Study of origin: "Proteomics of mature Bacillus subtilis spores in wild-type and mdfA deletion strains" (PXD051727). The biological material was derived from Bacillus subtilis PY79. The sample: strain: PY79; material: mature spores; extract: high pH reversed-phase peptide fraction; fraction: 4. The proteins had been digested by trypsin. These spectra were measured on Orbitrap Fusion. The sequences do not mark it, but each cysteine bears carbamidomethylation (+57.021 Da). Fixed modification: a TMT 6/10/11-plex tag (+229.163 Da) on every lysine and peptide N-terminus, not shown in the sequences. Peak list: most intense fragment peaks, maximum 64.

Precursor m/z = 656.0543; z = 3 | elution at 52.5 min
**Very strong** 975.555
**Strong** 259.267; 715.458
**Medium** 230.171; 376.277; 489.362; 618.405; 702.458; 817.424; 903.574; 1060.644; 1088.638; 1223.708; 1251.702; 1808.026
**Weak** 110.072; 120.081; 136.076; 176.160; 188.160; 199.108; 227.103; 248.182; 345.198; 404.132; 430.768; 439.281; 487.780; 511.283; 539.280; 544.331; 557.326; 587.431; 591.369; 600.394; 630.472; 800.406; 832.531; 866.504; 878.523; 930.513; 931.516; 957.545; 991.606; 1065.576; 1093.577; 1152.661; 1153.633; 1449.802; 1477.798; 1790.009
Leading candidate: KDGTDLYPEIK, very high, 99%
Error: +1.0 ppm | Backbone bonds with an ion: 9 of 10 | Protein match: Alpha-galactosidase (melA, O34645) | Position in protein: 208-218 | Species: Bacillus subtilis
Assignments:
975.555 → b5
715.458 → y4
1088.638 → b6
230.171 → intact tag
376.277 → y1
702.458 → b2
489.362 → y2
1223.708 → a7
1251.702 → b7
618.405 → y3
1060.644 → a6
136.076 → imm. Y
227.103 → int PE
878.523 → y5
957.545 → b5-H2O
199.108 → int PE-CO
1477.798 → b9
991.606 → y6
587.431 → b1
600.394 → y3-H2O
430.768 → b4++
1449.802 → a9